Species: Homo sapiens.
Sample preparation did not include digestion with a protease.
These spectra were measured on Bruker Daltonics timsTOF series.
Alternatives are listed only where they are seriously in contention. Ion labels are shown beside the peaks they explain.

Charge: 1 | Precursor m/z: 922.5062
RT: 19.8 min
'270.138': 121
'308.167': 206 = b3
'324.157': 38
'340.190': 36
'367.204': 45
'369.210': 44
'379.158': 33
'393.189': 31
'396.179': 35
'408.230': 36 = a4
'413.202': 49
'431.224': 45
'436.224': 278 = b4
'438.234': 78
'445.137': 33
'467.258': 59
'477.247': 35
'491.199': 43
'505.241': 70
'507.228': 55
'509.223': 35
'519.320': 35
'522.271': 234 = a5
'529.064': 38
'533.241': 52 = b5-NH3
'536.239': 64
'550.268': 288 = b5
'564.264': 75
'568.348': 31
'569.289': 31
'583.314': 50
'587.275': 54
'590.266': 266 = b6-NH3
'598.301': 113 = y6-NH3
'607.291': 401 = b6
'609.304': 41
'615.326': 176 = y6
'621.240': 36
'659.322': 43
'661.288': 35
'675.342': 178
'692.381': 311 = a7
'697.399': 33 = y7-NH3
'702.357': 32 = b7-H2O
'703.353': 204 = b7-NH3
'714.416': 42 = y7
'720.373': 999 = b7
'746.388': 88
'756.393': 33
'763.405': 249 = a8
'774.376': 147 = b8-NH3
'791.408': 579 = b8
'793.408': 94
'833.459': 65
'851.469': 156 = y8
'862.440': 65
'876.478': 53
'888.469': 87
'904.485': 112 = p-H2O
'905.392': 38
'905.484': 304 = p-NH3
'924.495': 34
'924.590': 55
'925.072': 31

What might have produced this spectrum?
1) AHVQNGIAL (near certain)